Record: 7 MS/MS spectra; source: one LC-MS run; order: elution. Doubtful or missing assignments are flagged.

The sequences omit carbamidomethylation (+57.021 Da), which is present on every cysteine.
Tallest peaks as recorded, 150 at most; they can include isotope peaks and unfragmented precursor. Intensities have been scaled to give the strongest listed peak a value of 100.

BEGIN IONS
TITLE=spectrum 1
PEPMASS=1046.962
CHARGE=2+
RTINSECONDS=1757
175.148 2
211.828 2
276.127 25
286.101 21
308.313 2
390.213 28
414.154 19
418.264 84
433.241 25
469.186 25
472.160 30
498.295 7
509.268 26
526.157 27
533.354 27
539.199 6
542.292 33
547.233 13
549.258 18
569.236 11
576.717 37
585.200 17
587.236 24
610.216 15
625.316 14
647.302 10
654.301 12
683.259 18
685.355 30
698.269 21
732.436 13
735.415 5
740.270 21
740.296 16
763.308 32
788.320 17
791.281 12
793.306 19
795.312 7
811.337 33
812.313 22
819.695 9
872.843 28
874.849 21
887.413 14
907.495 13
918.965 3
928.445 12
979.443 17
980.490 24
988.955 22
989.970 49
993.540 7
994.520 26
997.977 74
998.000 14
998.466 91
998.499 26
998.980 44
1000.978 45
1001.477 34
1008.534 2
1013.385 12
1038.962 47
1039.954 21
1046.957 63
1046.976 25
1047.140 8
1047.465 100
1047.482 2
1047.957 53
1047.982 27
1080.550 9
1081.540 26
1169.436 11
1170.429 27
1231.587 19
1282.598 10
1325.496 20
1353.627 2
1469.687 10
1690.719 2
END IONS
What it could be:
1. KS(ph)SELDASDSSSSSNLSLAK 50%
2. KSS(ph)ELDASDSSSSSNLSLAK 40%
Too few site-determining ions to place the modification firmly.
Fragment matches (top candidate): y4 (418.264), y7 (732.436), b6 (740.296), b7-H2O (793.306), b7 (811.337), b17-H2O²⁺ (872.843), y10 (993.540), precursor-H3PO4²⁺ (997.977), b9 (1013.385), precursor²⁺ (1046.976), precursor²⁺ iso1 (1047.482), y11 (1080.550), b11-H2O (1169.436), b11-NH3 (1170.429), y13 (1282.598), y14 (1353.627)

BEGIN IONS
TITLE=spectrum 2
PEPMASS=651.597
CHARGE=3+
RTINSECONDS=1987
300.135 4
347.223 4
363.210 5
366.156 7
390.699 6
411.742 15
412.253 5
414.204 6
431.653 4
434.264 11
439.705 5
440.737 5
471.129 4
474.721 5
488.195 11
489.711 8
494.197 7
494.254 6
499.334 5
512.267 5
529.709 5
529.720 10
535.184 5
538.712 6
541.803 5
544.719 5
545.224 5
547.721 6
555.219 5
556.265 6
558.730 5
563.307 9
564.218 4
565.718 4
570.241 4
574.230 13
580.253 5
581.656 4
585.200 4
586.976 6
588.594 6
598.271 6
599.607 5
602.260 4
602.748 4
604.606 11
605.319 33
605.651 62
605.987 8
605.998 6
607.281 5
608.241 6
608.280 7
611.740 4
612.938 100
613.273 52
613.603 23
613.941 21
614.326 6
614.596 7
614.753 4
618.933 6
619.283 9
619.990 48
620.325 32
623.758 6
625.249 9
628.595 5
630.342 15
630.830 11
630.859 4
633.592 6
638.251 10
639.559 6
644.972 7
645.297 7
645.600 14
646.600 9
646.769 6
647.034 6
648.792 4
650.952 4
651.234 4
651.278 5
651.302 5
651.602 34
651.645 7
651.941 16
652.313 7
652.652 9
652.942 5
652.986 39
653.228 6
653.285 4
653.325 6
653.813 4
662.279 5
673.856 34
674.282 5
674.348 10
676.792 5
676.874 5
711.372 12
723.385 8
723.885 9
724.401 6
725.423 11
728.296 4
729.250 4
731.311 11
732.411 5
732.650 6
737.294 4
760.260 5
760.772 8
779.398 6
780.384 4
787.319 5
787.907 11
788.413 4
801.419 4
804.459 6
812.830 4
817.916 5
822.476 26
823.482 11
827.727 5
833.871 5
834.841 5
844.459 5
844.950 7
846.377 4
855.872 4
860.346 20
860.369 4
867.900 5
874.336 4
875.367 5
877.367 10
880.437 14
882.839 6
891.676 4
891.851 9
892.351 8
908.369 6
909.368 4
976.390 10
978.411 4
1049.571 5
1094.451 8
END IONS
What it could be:
1. GLCRDEEDTS(ph)FESLSK 70%
2. GLCRDEEDTSFES(ph)LSK 5%
3. GLCRDEEDTSFESLS(ph)K 5%
Too few site-determining ions to place the modification firmly.
Fragment matches (top candidate): y3 (347.223), b6²⁺ (366.156), y4 (434.264), b8²⁺ (488.195), y8²⁺ (489.711), b9-H2O²⁺ (529.709), b9²⁺ (538.712), y5 (563.307), b5 (602.260), y10-H2O²⁺ (602.748), y10²⁺ (611.740), precursor-H3PO4³⁺ (618.933), precursor-H2O³⁺ (645.600), b11-H3PO4²⁺ (646.769), precursor³⁺ (651.602), precursor³⁺ iso1 (651.941), b6 (731.311), b12²⁺ (760.260), y7-H3PO4 (779.398), b7 (860.346), y7 (877.367), y8-H3PO4 (880.437), y14-H2O²⁺ (882.839), y14²⁺ (891.851), y14²⁺ iso1 (892.351), y8 (978.411)

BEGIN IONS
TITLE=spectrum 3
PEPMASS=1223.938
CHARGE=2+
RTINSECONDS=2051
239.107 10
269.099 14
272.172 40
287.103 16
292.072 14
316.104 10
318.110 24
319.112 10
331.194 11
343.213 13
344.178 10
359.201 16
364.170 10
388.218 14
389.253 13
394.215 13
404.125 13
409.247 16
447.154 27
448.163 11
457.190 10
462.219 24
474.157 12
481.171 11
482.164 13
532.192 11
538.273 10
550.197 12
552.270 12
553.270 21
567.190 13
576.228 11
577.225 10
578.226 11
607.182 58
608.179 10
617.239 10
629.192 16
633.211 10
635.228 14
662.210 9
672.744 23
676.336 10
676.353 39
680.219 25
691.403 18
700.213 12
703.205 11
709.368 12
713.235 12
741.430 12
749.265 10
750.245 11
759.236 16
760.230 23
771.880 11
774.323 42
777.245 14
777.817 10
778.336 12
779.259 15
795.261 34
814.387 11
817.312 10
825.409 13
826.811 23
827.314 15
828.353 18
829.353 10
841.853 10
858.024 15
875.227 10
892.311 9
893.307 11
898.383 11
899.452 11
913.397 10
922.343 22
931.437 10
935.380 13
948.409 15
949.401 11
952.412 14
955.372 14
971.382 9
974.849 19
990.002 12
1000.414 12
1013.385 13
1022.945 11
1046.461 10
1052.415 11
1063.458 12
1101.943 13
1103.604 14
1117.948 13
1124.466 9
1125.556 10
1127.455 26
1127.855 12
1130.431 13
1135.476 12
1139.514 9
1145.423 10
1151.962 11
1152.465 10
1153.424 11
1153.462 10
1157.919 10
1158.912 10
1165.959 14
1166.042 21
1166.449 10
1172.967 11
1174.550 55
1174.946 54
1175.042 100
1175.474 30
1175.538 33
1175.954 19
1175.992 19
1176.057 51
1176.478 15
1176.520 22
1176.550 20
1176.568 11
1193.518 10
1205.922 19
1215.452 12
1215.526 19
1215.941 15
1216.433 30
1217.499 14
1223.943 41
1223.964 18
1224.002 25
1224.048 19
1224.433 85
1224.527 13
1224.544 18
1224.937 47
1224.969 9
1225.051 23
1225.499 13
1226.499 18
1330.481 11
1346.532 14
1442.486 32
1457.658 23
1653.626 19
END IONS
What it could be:
1. DMAECSTPLPEDCS(ph)PTHS(ph)PR 95%
Mods: phosphorylation on S14 and phosphorylation on S18
Formula: C91H145N27O42P2S3
Bond coverage: 10 of 19
Fragment matches: y2 (272.172), b3 (318.110), b3 iso1 (319.112), internal TPLP (409.247), b4 (447.154), y4 (576.228), b5 (607.182), y11-H3PO4²⁺ (672.744), y6-H3PO4 (676.353), y11-NH3²⁺ (713.235), y6 (774.323), b7-H2O (777.245), y13-H3PO4²⁺ (777.817), b7 (795.261), y13²⁺ (826.811), y13²⁺ iso1 (827.314), y14-H3PO4²⁺ (828.353), b8 (892.311), y19-NH3²⁺ (1157.919), precursor-H3PO4²⁺ (1174.946), precursor²⁺ (1223.943), b12 (1346.532), y11 (1442.486)

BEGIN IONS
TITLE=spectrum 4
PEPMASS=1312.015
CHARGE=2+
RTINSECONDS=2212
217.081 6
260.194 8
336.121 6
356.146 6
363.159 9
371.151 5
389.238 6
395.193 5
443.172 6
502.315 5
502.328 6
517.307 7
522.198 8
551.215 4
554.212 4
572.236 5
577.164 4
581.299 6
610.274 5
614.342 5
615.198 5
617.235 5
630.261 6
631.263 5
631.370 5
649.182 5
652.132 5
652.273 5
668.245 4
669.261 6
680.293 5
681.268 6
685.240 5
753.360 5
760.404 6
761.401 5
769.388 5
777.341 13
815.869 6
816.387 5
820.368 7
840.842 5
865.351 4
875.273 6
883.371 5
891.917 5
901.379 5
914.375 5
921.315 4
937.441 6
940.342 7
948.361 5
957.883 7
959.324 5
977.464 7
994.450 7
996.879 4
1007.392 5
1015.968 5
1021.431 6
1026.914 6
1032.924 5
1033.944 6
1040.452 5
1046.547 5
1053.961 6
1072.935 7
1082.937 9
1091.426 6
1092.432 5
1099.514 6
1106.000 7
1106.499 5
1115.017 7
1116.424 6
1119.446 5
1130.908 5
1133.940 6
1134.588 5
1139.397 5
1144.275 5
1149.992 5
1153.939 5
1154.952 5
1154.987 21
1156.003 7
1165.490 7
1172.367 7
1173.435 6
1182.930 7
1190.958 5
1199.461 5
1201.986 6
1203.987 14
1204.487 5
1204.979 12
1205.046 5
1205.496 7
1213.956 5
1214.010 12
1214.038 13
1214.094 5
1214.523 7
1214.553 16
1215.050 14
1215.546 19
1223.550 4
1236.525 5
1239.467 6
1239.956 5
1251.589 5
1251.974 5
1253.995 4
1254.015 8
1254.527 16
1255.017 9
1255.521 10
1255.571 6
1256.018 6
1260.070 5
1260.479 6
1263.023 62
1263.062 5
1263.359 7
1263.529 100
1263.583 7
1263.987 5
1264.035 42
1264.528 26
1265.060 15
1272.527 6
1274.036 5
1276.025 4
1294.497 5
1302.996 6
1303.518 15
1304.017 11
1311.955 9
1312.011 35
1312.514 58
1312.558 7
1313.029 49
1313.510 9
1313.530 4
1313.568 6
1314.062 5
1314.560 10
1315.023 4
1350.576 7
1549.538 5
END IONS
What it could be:
1. SEPEENIDSNS(ph)ES(ph)EREEIELK 40%
2. SEPEENIDS(ph)NSES(ph)EREEIELK 30%
3. SEPEENIDS(ph)NS(ph)ESEREEIELK 15%
Too few site-determining ions to place the modification firmly.
Fragment matches (top candidate): b2 (217.081), y2 (260.194), internal EPE (356.146), y3 (389.238), b4 (443.172), y4 (502.328), b5-H2O (554.212), y5-NH3 (614.342), y5 (631.370), b6-H2O (668.245), y6 (760.404), y6 iso1 (761.401), b8 (914.375), y19-H3PO4²⁺ (1154.987), b19-H2O²⁺ (1173.435), y19²⁺ (1203.987), y19²⁺ iso1 (1204.487), y19²⁺ iso2 (1204.979), precursor-H3PO4²⁺ (1263.023), precursor-H3PO4²⁺ iso1 (1263.529), precursor-H3PO4²⁺ iso2 (1264.035), precursor-H3PO4²⁺ iso3 (1264.528), precursor-H2O²⁺ (1302.996), precursor-NH3²⁺ (1303.518), precursor-NH3²⁺ iso1 (1304.017), precursor²⁺ (1312.011), precursor²⁺ iso1 (1312.514)

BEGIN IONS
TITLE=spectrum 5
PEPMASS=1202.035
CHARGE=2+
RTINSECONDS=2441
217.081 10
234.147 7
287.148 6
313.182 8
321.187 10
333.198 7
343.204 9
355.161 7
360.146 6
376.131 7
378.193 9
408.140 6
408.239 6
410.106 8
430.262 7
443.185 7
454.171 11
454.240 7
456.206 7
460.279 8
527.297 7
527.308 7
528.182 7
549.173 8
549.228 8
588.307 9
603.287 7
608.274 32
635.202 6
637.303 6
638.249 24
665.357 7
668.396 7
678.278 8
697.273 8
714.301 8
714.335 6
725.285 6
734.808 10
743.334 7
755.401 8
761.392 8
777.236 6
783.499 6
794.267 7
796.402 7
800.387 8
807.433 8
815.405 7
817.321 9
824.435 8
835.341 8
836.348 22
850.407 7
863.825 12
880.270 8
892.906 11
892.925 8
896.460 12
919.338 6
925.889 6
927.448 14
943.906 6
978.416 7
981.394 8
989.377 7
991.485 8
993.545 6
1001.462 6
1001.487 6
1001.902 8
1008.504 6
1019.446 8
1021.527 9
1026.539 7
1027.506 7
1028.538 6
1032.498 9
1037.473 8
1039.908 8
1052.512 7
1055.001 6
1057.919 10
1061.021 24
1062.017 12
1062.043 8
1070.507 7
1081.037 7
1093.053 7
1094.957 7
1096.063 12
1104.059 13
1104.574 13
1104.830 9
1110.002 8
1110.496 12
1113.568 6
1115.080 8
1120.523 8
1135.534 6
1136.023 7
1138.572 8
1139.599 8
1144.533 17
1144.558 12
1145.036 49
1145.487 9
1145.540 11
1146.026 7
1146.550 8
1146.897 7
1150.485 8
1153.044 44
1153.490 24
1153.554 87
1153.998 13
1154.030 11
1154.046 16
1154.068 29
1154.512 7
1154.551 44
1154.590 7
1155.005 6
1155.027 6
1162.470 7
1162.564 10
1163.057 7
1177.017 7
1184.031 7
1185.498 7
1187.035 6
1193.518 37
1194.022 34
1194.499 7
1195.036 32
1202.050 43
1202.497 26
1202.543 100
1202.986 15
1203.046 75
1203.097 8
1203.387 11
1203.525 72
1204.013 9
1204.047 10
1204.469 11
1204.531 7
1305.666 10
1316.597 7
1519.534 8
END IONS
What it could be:
1. QNSS(ph)DSISSLNSITSHSSIGSSK 40%
2. QNS(ph)SDSISSLNSITSHSSIGSSK 25%
3. QNSSDSISSLNSITS(ph)HSSIGSSK 10%
Too few site-determining ions to place the modification firmly.
Fragment matches (top candidate): y2 (234.147), y4 (378.193), y7 (665.357), b7-H3PO4 (714.301), b7-H2O (794.267), y16²⁺ (796.402), y18²⁺ (896.460), b10-H3PO4 (1001.462), y20²⁺ (1037.473), precursor-H3PO4²⁺ (1153.044), precursor-H3PO4²⁺ iso1 (1153.554), precursor-H3PO4²⁺ iso2 (1154.046), precursor-NH3²⁺ (1193.518), precursor-NH3²⁺ iso1 (1194.022)

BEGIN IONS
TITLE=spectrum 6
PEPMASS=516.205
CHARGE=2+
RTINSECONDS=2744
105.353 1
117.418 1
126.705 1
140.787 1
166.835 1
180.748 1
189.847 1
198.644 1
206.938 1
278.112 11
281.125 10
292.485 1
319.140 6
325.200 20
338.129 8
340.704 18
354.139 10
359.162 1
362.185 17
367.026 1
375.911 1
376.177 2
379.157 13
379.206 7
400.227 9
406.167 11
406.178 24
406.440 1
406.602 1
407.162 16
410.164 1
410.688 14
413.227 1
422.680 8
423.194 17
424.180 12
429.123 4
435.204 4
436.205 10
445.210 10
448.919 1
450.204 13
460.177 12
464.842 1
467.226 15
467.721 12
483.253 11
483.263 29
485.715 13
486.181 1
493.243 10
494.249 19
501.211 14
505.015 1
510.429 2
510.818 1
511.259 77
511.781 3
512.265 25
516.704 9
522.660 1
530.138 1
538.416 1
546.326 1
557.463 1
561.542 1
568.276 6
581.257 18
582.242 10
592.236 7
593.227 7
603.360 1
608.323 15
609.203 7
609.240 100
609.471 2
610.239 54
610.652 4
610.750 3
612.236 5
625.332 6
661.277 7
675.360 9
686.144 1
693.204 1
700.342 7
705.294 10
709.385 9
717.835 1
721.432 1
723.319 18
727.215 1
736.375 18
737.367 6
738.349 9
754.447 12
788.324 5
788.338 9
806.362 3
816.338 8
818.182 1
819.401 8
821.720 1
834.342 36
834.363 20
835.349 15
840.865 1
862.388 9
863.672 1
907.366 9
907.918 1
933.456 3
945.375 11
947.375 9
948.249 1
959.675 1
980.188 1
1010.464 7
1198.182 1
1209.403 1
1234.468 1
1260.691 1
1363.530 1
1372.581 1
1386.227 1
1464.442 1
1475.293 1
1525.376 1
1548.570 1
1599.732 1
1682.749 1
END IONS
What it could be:
1. S(ph)QELAM(ox)EK 30%
Fragment matches: y3-NH3 (406.167), y3 (423.194), precursor-H3PO4²⁺ (467.226), b5-H3PO4 (511.259), b5-H3PO4 iso1 (512.265), b5 (609.240), b5 iso1 (610.239)

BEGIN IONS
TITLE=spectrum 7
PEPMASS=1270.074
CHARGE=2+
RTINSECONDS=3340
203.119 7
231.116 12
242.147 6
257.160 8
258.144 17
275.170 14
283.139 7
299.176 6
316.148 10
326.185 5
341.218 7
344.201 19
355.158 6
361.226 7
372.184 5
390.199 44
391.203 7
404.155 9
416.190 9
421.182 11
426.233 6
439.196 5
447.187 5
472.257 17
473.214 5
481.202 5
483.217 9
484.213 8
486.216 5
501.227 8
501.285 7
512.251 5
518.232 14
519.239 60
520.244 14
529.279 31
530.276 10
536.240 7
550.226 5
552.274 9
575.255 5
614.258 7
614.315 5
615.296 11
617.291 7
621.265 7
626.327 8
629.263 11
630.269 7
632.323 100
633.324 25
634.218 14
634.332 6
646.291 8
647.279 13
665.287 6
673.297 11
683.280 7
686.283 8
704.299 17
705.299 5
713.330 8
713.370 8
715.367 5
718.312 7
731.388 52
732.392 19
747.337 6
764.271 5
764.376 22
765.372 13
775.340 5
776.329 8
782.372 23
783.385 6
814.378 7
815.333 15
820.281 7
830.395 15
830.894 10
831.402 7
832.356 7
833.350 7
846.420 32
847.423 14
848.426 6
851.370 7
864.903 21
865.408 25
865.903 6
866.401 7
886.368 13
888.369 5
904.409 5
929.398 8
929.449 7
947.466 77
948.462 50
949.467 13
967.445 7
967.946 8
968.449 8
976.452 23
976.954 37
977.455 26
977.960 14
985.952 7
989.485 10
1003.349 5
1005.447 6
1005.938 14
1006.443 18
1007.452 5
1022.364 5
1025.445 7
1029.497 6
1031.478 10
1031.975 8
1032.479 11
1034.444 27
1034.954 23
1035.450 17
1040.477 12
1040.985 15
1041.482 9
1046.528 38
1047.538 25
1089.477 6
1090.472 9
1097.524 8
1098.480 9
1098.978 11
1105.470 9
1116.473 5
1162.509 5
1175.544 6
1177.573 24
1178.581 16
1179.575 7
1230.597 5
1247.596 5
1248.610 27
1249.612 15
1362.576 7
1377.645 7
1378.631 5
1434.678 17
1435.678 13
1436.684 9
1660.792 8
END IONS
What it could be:
1. MVIQGPSS(ph)PQGEAMVTDVLEDQK 95%
Mods: phosphorylation on S8
Formula: C103H172N27O41PS2
Bond coverage: 19 of 22
Fragment matches: a2 (203.119), b2 (231.116), internal IQ (242.147), y2-H2O (257.160), y2-NH3 (258.144), y2 (275.170), internal QGP (283.139), internal VTD (316.148), b3-H2O (326.185), internal VIQ (341.218), b3 (344.201), y3-H2O (372.184), y3 (390.199), y3 iso1 (391.203), internal MVTD (447.187), b4 (472.257), internal PQGEA (483.217), internal LEDQ (486.216), y4-H2O (501.227), a5 (501.285), b5-NH3 (512.251), y4 (519.239), y4 iso1 (520.244), b5 (529.279), internal PQGEAM (614.258), y5-H2O (614.315), y5-NH3 (615.296), b6 (626.327), y5 (632.323), y5 iso1 (633.324), internal PSS(ph)PQG (634.218), y5 iso2 (634.332), b7 (713.370), y6 (731.388), y6 iso1 (732.392), y15²⁺ (830.395), y15²⁺ iso1 (830.894), y15²⁺ iso2 (831.402), y7 (846.420), y7 iso1 (847.423), y7 iso2 (848.426), y16-H3PO4²⁺ (864.903), y16-H3PO4²⁺ iso1 (865.408), y16-H3PO4²⁺ iso2 (865.903), y16-H3PO4²⁺ iso3 (866.401), y8-H2O (929.449), y8 (947.466), y8 iso1 (948.462), y8 iso2 (949.467), y18²⁺ (1005.938), y18²⁺ iso1 (1006.443), y19-H2O²⁺ (1025.445), y9-NH3 (1029.497), y19²⁺ (1034.444), y19²⁺ iso1 (1034.954), y19²⁺ iso2 (1035.450), y9 (1046.528), y9 iso1 (1047.538), y20-H2O²⁺ (1089.477), y20²⁺ (1098.480), y20²⁺ iso1 (1098.978), b10 (1105.470), y10 (1177.573), y10 iso1 (1178.581), y10 iso2 (1179.575), y11-H2O (1230.597), y11 (1248.610), y11 iso1 (1249.612), b13 (1362.576), y12 (1377.645), y13 (1434.678), y13 iso1 (1435.678), y13 iso2 (1436.684)

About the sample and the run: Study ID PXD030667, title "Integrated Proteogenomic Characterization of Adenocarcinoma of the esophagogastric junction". Sample from Homo sapiens. Proteogenomic study of adenocarcinoma of the esophagogastric junction (AEG), profiling the proteome and phosphoproteome of tumor tissues and paired normal adjacent tissues from 103 untreated patients. Tumor versus normal differences and proteomic subtypes of tumors were examined. Digestion was done with trypsin. These spectra were measured on autoflex.